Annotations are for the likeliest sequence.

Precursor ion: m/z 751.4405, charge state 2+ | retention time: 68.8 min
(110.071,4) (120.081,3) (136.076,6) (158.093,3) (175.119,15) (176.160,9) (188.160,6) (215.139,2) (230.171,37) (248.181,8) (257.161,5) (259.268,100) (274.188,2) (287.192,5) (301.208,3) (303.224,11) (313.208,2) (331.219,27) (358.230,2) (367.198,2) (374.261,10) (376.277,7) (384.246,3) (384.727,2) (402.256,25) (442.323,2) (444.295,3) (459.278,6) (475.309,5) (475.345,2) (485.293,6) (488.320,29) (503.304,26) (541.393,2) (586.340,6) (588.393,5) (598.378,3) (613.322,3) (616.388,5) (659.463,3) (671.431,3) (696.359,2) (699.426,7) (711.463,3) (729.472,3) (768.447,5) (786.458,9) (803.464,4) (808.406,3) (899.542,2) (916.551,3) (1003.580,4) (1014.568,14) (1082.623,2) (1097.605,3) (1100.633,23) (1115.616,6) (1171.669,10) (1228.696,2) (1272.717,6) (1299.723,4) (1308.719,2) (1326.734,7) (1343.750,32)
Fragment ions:
y1+ +R	175.119
y2+ +V	274.188
y4+ +TI	488.320
y7+ +SLD	803.464
y8+ +L	916.551
y9+ +S	1003.580
y10+ +P	1100.633
y11+ +A	1171.669
b1+ +(+229.16)-T	331.219
b2+ +A	402.256
b4+ +PS	586.340
b5+ +L	699.426
b6+ +S	786.458
b7+ +L	899.542
b8+ +D	1014.568
b9+ +T	1115.616
b10+ +I	1228.696
y1-NH3+	158.093
y2-NH3+	257.161
y10-H2O+	1082.623
b2-H2O+	384.246
b6-H2O+	768.447
b9-H2O+	1097.605
a1+	303.224
a2+	374.261
a5+	671.431
int(TI)	215.139
int(PSLSLD)	613.322
tag ion	230.171
Match: (+229.16)-TAPSLSLDTIVR, 0.99
Mods: a TMT 6/10/11-plex tag on the N-terminus
Error: -3.3 ppm
Share of listed intensity explained: 49%
Backbone bonds with an ion: 11 of 11
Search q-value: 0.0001
From protein: Pyrrolidone-carboxylate peptidase (pcp, P28618)
Species: Bacillus subtilis
Neutral mass: 1500.866 Da
Order taken from the database: none

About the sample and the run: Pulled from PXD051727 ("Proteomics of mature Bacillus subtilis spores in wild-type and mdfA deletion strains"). The sample analysed here came from Bacillus subtilis PY79. Digest: trypsin. The spectra were recorded on Orbitrap Fusion.